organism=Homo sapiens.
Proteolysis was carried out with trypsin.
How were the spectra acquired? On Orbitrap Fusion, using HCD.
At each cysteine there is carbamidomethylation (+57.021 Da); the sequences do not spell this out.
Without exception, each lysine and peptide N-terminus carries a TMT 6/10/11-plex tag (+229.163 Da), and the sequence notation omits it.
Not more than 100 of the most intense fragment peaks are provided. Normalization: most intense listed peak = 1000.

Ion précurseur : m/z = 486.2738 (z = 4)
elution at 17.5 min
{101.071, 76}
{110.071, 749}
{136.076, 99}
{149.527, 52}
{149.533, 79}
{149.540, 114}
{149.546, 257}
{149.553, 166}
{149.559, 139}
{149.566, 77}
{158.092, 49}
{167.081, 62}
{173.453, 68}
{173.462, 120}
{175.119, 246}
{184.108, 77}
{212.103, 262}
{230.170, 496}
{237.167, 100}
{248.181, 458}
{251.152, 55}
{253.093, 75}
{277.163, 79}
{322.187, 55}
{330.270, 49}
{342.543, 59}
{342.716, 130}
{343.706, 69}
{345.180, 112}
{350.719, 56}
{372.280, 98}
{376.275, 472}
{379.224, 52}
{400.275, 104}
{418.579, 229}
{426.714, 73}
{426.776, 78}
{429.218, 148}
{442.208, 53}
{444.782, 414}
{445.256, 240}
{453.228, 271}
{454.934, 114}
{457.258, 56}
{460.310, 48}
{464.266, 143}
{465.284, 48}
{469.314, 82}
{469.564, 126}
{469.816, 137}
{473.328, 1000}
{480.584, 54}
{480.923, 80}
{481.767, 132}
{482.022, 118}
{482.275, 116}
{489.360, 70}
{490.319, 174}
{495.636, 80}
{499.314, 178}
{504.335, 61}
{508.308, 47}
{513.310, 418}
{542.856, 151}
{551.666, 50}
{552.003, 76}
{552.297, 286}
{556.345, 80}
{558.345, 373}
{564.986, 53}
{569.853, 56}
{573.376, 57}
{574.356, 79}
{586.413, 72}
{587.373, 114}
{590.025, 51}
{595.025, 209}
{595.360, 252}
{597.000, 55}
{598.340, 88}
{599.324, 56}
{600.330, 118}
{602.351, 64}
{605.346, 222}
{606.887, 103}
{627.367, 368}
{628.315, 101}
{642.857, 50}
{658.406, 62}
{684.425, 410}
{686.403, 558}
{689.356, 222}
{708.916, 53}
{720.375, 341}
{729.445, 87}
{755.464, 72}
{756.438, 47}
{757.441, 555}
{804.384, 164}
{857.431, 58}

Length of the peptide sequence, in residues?
Peptide length = 12 residues.

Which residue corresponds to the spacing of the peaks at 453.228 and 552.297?
With a residue mass of 99.068, valine (V) matches the gap of 99.069.

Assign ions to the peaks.
175.119 [y1], 322.187 [y2], 453.228 [y3], 552.297 [y4], 689.356 [y5], 345.180 [y5++], 804.384 [y6], 444.782 [b4++], 513.310 [b5++], 342.543 [b5+++], 569.853 [b6++], 627.367 [b7++], 418.579 [b7+++], 464.266 [b8+++], 158.092 [y1-NH3], 481.767 [p-H2O++++], 482.022 [p-NH3++++], 558.345 [internal-KAE], 110.071 [H immonium], 230.170 [tag ion], 482.275 [p-NH3++++ isotope]

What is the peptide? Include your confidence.
TKAEHLDHVMFR, confident, 99%

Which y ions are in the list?
y1, y2, y3, y4, y5 and y6.

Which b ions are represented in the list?
b4, b5, b6, b7 and b8.

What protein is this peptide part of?
Phosphoacetylglucosamine mutase (PGM3, O95394), residues 30 to 41.